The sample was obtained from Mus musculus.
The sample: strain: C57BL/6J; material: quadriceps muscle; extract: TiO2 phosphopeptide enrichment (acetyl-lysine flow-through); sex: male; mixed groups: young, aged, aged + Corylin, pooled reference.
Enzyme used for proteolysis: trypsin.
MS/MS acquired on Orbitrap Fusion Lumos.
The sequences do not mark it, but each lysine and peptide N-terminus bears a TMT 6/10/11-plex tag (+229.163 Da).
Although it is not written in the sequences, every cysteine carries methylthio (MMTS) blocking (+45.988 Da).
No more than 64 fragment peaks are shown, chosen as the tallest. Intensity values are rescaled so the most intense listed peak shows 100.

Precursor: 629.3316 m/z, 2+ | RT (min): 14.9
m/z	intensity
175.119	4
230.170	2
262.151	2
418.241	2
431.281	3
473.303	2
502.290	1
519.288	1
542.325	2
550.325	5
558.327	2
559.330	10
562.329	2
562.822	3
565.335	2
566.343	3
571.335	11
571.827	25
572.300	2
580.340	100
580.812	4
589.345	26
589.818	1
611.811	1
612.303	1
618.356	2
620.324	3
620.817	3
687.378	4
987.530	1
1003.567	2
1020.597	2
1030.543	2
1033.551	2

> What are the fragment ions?
- 175.119: y1
- 262.151: y2
- 418.241: y4
- 519.288: y5
- 618.356: y6
- 473.303: b2
- 687.378: y7-H3PO4
- 542.325: b3-H3PO4
- 612.303: a3
- 580.340: parent-H3PO4++
- 620.324: parent-H2O++
- 620.817: parent-NH3++
- 230.170: whole tag

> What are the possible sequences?
SRS(ph)VTGVSR
Match probability: 95%
Also possible: -